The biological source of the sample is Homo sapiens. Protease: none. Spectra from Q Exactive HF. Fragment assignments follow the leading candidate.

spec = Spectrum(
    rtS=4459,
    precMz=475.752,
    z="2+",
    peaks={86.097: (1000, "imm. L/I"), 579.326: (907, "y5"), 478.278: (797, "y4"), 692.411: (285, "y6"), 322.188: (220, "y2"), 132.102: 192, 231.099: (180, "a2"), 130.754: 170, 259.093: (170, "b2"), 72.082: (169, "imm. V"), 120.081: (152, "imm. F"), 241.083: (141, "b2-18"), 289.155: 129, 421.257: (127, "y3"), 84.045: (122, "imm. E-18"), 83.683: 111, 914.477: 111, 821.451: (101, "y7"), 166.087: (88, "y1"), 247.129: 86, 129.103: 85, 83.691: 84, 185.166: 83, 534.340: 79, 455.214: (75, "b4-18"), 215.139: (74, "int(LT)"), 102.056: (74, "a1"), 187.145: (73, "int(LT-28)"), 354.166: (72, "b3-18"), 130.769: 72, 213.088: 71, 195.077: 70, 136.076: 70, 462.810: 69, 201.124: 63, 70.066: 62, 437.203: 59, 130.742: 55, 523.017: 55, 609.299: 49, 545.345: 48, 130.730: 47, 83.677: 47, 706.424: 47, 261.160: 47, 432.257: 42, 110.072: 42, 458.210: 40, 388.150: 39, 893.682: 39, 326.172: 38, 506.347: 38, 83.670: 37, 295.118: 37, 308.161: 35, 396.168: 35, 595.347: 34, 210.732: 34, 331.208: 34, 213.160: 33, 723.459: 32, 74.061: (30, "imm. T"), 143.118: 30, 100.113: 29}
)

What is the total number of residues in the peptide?
The peptide has 8 residues.

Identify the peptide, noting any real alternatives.
EELTGVRF
Confidence in the match: high, 99%
Alternatives: none in contention

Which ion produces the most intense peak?
For m/z 86.097, the assignment is imm. L/I: the immonium ion of leucine or isoleucine.

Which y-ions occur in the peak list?
y1, y2, y3, y4, y5, y6 and y7.

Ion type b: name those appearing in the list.
b2.